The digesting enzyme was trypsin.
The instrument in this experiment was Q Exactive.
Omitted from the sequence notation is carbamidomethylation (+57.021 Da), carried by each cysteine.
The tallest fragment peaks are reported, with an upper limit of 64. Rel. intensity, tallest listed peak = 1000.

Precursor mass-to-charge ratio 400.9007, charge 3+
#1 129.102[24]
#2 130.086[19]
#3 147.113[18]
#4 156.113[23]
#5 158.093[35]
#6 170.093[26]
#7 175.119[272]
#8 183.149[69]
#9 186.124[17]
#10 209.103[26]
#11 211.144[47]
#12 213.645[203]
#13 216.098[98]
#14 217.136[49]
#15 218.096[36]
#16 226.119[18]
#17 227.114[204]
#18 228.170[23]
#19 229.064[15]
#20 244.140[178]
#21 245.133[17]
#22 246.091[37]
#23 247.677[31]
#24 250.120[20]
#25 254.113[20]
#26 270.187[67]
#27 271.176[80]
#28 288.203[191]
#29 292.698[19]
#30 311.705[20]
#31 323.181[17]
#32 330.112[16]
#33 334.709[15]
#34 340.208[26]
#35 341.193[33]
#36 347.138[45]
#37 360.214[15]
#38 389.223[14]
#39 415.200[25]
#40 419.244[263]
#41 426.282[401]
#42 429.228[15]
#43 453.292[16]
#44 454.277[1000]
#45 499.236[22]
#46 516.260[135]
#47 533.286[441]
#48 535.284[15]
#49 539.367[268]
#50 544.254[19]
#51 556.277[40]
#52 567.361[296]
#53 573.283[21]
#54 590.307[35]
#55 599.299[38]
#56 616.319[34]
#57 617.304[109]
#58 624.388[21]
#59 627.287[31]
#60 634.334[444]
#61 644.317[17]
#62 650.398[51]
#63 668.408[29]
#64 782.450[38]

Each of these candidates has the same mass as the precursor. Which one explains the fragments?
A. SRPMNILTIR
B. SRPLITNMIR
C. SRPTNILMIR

Chosen: B (SRPLITNMIR). For the b and y ions, the match counts are 4 for A, 12 for B and 7 for C.

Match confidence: 99%
Marked peaks: y1-NH3 at 158.093, y1 at 175.119, internal PL-CO at 183.149, internal PL at 211.144, internal TN at 216.098, internal MI-CO at 217.136, internal NM-CO at 218.096, b2-NH3 at 227.114, b2 at 244.140, internal MI at 245.133, internal NM at 246.091, y2-H2O at 270.187, y2-NH3 at 271.176, y2 at 288.203, b3-H2O at 323.181, b6(2+) at 334.709, b3 at 341.193, internal TNM at 347.138, y3 at 419.244, a4 at 426.282, b4 at 454.277, y4-NH3 at 516.260, y4 at 533.286, a5 at 539.367, b5 at 567.361, y5-H2O at 616.319, y5-NH3 at 617.304, y5 at 634.334, b6-H2O at 650.398, b6 at 668.408, b7 at 782.450